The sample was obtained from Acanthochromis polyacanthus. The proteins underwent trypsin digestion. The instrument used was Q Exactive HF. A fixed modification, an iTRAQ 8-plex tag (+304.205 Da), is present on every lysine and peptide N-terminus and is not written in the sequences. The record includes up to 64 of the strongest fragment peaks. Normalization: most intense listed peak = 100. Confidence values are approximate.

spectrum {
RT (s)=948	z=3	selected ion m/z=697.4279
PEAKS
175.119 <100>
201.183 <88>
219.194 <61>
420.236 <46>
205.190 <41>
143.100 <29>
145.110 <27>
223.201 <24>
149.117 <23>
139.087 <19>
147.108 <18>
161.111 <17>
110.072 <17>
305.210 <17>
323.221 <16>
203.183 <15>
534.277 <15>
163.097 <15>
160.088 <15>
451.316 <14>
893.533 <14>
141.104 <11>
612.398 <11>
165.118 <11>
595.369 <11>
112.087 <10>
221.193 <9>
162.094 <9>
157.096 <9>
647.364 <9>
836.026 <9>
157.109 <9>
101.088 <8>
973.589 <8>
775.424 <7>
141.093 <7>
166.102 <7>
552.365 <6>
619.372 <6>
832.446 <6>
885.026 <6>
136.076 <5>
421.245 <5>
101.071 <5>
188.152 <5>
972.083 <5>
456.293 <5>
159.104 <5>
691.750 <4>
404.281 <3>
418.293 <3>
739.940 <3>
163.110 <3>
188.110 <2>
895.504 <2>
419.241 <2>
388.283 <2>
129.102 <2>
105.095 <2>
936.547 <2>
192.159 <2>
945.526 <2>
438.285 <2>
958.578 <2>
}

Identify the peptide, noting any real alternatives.
DNIQGITKPAIRR
Est. probability: 99%

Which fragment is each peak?
mz,ion
175.12,y1
420.24,b1
305.21,tag ion
534.28,b2
612.40,y5
595.37,y5-NH3
112.09,imm(R-NH3)
647.36,b3
836.03,y12++
157.11,y1-H2O
775.42,b4
619.37,a3
832.45,b5
101.07,imm(Q)
691.75,precursor-NH3+++
739.94,b8++
945.53,b6
958.58,b12++

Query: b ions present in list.
b1, b2, b3, b4, b5, b6, b8 and b12.